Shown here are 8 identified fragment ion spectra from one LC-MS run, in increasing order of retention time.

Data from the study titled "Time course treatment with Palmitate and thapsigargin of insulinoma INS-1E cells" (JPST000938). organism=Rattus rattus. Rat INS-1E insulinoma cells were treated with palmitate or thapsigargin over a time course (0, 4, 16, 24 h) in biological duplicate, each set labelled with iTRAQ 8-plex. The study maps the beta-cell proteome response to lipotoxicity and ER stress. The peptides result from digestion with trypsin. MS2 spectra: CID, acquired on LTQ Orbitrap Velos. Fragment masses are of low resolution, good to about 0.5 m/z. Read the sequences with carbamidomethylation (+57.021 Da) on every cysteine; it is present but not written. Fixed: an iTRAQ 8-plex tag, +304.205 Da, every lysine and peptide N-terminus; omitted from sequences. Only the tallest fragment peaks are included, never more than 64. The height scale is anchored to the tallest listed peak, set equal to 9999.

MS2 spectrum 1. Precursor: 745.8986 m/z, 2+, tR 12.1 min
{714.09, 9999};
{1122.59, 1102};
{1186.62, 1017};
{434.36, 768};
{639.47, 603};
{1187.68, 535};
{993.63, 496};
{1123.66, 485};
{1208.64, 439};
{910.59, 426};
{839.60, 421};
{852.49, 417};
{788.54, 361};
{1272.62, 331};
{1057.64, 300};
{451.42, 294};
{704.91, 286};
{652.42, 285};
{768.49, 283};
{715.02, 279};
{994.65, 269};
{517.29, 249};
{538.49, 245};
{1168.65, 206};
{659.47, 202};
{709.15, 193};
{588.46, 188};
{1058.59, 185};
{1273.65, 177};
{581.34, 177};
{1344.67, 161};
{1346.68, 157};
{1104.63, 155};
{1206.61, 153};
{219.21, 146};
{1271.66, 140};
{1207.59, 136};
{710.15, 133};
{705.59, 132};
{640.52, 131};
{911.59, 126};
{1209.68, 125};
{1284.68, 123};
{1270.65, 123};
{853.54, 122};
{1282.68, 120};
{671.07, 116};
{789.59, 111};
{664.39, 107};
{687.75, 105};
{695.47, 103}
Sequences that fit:
1. EM(ox)AAETSK [probable, 90%]
Elemental formula: C48[13C]14H107N15[15N]2O22S
Calculated mass: 1489.7908 Da
Mass error: -5.4 ppm
Intensity explained: 16%
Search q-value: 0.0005
Identified fragments:
* 451.42 = y1
* 538.49 = y2
* 639.47 = y3
* 768.49 = y4
* 839.60 = y5
* 910.59 = y6
* 1057.64 = y7
* 652.42 = b3
* 852.49 = b5
* 640.52 = y3 iso1
* 853.54 = b5 iso1
* 911.59 = y6 iso1
* 1058.59 = y7 iso1

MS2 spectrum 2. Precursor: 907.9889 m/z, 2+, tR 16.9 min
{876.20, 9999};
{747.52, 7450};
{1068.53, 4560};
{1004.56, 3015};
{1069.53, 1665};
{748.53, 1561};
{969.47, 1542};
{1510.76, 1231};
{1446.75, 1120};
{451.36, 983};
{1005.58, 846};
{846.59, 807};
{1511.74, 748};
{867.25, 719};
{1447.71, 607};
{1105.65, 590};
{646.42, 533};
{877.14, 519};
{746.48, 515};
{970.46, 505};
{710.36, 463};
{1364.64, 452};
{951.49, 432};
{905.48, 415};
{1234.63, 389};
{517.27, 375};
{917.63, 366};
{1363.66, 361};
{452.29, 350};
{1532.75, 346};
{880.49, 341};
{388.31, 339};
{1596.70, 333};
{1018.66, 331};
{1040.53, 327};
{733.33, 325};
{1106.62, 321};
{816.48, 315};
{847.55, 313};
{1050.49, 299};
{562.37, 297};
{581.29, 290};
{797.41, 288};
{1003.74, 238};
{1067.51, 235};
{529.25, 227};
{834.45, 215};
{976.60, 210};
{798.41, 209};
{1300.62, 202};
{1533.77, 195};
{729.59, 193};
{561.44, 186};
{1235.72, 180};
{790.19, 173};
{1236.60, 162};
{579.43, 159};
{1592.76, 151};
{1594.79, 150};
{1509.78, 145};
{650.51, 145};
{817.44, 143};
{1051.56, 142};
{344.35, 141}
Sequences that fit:
1. M(ox)EESTAVPAQK [confident, 99%]
Elemental formula: C63[13C]14H131N19[15N]2O26S
Calculated mass: 1813.9705 Da
Mass error: -4.0 ppm
Intensity explained: 50%
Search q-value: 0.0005
Identified fragments:
* 451.36 = y1
* 579.43 = y2
* 650.51 = y3
* 747.52 = y4
* 846.59 = y5
* 917.63 = y6
* 1018.66 = y7
* 1105.65 = y8
* 1234.63 = y9
* 1363.66 = y10
* 452.29 = b1
* 581.29 = b2
* 710.36 = b3
* 797.41 = b4
* 969.47 = b6
* 1068.53 = b7
* 1236.60 = b9
* 1364.64 = b10
* 562.37 = y2-NH3
* 880.49 = b5-H2O
* 951.49 = b6-H2O
* 1050.49 = b7-H2O
* 1040.53 = a7
* 748.53 = y4 iso1
* 847.55 = y5 iso1
* 970.46 = b6 iso1
* 1069.53 = b7 iso1
* 1106.62 = y8 iso1
* 1235.72 = y9 iso1

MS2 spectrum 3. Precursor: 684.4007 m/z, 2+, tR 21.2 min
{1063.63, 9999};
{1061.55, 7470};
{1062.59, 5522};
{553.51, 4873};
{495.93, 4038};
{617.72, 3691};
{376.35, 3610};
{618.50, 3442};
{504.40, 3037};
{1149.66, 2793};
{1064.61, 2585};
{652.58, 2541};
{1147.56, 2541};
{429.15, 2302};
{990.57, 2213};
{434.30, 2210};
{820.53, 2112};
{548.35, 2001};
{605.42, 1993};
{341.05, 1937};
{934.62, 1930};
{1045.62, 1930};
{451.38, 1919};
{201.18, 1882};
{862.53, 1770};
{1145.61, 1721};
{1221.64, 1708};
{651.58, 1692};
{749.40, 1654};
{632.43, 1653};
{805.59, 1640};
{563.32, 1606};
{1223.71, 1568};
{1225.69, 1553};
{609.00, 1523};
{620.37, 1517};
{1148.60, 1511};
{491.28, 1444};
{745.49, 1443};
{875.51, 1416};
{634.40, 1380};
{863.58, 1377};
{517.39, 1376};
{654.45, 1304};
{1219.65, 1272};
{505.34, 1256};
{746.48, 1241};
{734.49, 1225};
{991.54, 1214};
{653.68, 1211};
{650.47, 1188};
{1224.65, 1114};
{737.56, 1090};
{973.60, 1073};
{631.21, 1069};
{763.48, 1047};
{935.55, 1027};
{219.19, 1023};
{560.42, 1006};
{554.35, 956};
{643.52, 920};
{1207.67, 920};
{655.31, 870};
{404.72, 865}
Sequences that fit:
1. EESLGPK [probable, 90%]
Elemental formula: C46[13C]14H102N14[15N]2O19
Calculated mass: 1366.7918 Da
Mass error: -3.6 ppm
Intensity explained: 17%
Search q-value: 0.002
Identified fragments:
* 451.38 = y1
* 548.35 = y2
* 605.42 = y3
* 805.59 = y5
* 934.62 = y6
* 434.30 = b1
* 563.32 = b2
* 650.47 = b3
* 763.48 = b4
* 820.53 = b5
* 632.43 = b3-H2O
* 745.49 = b4-H2O
* 935.55 = y6 iso1

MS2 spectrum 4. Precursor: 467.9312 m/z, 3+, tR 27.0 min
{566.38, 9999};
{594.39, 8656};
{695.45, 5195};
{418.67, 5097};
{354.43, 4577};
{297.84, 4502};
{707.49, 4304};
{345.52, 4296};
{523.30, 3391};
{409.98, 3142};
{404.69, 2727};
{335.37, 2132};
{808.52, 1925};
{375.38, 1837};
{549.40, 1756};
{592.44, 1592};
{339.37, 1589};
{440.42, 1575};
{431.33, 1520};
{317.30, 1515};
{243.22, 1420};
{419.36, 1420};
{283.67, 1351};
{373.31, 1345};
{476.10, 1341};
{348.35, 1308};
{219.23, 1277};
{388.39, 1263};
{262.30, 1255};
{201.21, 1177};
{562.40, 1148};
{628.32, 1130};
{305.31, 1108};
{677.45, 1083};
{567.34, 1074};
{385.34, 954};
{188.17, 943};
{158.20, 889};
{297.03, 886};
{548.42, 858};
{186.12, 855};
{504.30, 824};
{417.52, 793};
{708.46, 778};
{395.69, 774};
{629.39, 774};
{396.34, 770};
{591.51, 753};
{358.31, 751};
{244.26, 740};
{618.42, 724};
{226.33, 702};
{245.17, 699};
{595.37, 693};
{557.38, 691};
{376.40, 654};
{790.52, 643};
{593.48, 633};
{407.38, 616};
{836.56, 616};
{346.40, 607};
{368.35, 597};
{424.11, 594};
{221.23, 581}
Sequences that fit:
1. M(ox)AALEDK [confident, 99%]
Elemental formula: C46[13C]14H104N14[15N]2O19S
Calculated mass: 1400.7795 Da
Mass error: -5.5 ppm
Intensity explained: 64%
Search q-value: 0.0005
Identified fragments:
* 226.33 = y1++
* 566.38 = y2
* 695.45 = y3
* 348.35 = y3++
* 808.52 = y4
* 404.69 = y4++
* 440.42 = y5++
* 523.30 = b2
* 594.39 = b3
* 297.84 = b3++
* 707.49 = b4
* 354.43 = b4++
* 836.56 = b5
* 418.67 = b5++
* 548.42 = y2-H2O
* 549.40 = y2-NH3
* 677.45 = y3-H2O
* 790.52 = y4-H2O
* 431.33 = y5-H2O++
* 345.52 = b4-H2O++
* 409.98 = b5-H2O++
* 476.10 = y6++ or b6++
* 567.34 = y2 iso1
* 595.37 = b3 iso1
* 708.46 = b4 iso1

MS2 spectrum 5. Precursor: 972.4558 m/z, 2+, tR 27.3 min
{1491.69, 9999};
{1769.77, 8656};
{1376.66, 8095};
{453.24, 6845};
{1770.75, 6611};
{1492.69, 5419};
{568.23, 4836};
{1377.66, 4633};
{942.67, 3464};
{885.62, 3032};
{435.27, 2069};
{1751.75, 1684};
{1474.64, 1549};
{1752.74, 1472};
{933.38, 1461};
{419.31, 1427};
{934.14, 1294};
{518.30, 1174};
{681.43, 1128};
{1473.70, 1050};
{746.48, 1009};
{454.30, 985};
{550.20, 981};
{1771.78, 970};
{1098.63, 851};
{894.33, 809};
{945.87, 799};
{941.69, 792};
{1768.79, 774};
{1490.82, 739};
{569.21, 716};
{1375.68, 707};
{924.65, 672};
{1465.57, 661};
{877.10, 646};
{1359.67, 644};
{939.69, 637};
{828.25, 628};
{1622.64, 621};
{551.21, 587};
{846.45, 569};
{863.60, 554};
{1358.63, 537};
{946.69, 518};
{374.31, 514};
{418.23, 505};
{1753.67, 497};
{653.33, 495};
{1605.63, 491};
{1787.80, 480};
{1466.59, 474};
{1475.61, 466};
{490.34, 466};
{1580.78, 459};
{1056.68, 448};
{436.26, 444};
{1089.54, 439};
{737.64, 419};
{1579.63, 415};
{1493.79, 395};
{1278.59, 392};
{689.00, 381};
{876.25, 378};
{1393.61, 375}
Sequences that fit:
1. NVYSSSRYDDYDR [confident, 99%]
Elemental formula: C76[13C]7H122N23[15N]O30
Calculated mass: 1942.8964 Da
Mass error: +0.3 ppm
Intensity explained: 79%
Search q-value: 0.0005
Identified fragments:
* 453.24 = y3
* 568.23 = y4
* 846.45 = y6
* 1089.54 = y8
* 419.31 = b1
* 518.30 = b2
* 681.43 = b3
* 942.67 = b6
* 1098.63 = b7
* 1376.66 = b9
* 1491.69 = b10
* 746.48 = b10++
* 1769.77 = b12
* 885.62 = b12++
* 435.27 = y3-H2O
* 550.20 = y4-H2O
* 828.25 = y6-H2O
* 1358.63 = b9-H2O
* 1359.67 = b9-NH3
* 1473.70 = b10-H2O
* 1474.64 = b10-NH3
* 1751.75 = b12-H2O
* 490.34 = a2
* 653.33 = a3
* 454.30 = y3 iso1
* 569.21 = y4 iso1
* 1377.66 = b9 iso1
* 1475.61 = b10-NH3 iso1
* 1492.69 = b10 iso1
* 1770.75 = b12 iso1

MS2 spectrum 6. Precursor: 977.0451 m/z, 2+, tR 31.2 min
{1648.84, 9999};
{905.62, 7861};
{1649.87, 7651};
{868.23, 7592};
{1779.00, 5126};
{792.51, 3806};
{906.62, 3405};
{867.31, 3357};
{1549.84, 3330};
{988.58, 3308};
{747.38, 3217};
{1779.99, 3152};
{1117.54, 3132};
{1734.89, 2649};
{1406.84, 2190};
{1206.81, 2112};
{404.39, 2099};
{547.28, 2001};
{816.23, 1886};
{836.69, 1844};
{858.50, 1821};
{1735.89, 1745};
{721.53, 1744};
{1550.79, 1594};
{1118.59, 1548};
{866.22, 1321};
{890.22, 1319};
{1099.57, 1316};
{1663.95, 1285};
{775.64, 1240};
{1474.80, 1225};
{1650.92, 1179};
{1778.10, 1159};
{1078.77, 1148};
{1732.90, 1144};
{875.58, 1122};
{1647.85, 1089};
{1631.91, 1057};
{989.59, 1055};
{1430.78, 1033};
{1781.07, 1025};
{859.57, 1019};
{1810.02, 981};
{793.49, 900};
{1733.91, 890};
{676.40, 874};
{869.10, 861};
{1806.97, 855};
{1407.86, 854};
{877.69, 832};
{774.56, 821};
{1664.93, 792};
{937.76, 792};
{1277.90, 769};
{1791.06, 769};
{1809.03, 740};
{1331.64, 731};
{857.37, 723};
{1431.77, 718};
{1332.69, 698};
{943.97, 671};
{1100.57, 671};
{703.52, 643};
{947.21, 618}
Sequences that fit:
1. VKELQAEQEDR [confident, 99%]
Elemental formula: C69[13C]14H141N23[15N]2O28
Calculated mass: 1952.0788 Da
Mass error: -1.6 ppm
Intensity explained: 38%
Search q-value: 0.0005
Identified fragments:
* 547.28 = y4
* 676.40 = y5
* 747.38 = y6
* 875.58 = y7
* 988.58 = y8
* 1117.54 = y9
* 1549.84 = y10
* 775.64 = y10++
* 404.39 = b1
* 836.69 = b2
* 1078.77 = b4
* 1206.81 = b5
* 1277.90 = b6
* 1406.84 = b7
* 1663.95 = b9
* 1779.00 = b10
* 890.22 = b10++
* 857.37 = y7-H2O
* 1099.57 = y9-H2O
* 937.76 = a3
* 989.59 = y8 iso1
* 1118.59 = y9 iso1
* 1407.86 = b7 iso1
* 1550.79 = y10 iso1
* 1664.93 = b9 iso1
* 1779.99 = b10 iso1

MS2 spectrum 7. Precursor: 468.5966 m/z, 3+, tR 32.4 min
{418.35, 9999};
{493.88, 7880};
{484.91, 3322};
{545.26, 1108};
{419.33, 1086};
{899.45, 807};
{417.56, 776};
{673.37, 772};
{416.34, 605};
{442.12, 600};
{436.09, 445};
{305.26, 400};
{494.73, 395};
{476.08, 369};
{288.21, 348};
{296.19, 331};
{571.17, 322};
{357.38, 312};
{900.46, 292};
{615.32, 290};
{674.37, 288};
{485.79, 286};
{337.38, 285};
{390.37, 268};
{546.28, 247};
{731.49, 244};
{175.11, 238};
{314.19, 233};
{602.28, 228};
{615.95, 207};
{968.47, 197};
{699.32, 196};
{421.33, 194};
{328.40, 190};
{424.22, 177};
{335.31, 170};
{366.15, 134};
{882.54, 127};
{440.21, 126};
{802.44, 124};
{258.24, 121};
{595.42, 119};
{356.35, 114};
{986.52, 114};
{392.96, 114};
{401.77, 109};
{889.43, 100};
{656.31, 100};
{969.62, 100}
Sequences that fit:
1. IPSEQEQLR [confident, 99%]
Elemental formula: C53[13C]7H102N17[15N]O20
Calculated mass: 1402.7723 Da
Mass error: -3.1 ppm
Intensity explained: 78%
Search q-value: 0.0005
Identified fragments:
* 175.11 = y1
* 288.21 = y2
* 416.34 = y3
* 545.26 = y4
* 673.37 = y5
* 337.38 = y5++
* 802.44 = y6
* 889.43 = y7
* 986.52 = y8
* 493.88 = y8++
* 418.35 = b1
* 602.28 = b3
* 731.49 = b4
* 615.32 = b8++
* 484.91 = y8-H2O++
* 357.38 = b4-H2O++
* 390.37 = a1
* 419.33 = b1 iso1
* 546.28 = y4 iso1
* 674.37 = y5 iso1

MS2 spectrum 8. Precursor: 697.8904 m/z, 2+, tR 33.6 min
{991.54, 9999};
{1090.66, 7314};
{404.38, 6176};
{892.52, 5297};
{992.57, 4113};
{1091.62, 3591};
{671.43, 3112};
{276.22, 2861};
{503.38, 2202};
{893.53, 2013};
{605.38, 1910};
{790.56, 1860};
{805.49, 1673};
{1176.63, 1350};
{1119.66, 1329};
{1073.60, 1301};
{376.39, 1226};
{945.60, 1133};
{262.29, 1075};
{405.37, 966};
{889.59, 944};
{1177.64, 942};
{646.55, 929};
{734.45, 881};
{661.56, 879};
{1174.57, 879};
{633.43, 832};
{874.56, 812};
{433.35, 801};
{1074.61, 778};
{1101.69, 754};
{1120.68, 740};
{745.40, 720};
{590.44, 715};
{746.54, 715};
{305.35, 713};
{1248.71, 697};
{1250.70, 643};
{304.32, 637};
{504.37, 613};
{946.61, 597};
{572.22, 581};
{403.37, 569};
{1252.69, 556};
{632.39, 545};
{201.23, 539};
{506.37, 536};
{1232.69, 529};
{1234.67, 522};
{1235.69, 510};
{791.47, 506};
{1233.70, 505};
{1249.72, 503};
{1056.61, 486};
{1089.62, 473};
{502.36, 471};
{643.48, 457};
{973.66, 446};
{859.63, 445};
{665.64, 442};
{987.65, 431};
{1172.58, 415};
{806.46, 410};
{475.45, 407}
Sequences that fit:
1. VVSAEVTETR [confident, 99%]
Elemental formula: C52[13C]7H103N16[15N]O21
Calculated mass: 1393.7720 Da
Mass error: -4.1 ppm
Intensity explained: 58%
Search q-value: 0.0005
Identified fragments:
* 276.22 = y2
* 506.37 = y4
* 605.38 = y5
* 734.45 = y6
* 805.49 = y7
* 403.37 = y7++
* 892.52 = y8
* 991.54 = y9
* 404.38 = b1
* 503.38 = b2
* 590.44 = b3
* 661.56 = b4
* 790.56 = b5
* 889.59 = b6
* 1119.66 = b8
* 874.56 = y8-H2O
* 643.48 = b4-H2O
* 1101.69 = b8-H2O
* 376.39 = a1
* 475.45 = a2
* 633.43 = a4
* 504.37 = b2 iso1
* 791.47 = b5 iso1
* 806.46 = y7 iso1
* 893.53 = y8 iso1
* 992.57 = y9 iso1
* 1120.68 = b8 iso1